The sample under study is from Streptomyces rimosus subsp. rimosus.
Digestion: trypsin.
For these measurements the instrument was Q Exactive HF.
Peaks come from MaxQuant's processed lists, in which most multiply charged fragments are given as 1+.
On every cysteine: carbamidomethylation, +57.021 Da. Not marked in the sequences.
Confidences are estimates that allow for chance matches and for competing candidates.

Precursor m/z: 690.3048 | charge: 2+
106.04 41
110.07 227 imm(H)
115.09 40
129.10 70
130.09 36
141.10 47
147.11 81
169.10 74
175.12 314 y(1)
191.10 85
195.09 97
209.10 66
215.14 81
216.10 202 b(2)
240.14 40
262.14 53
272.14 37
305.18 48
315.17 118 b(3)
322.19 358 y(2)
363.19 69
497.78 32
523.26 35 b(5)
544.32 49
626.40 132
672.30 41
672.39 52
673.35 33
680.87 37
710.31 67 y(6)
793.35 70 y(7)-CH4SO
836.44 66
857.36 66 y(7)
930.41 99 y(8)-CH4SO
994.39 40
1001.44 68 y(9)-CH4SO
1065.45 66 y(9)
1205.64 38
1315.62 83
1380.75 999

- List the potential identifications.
    TNVAHM[+15.9949]TGDDFR (confidence 0.99)

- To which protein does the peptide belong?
  Isocitrate dehydrogenase [NADP] (icd2, A0ABY3ZAJ5), residues 171 to 182.

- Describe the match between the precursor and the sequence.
  m/z (calc) = 690.3041; error = +1.1 ppm.

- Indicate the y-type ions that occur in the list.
  y1, y2, y6, y7 and y9.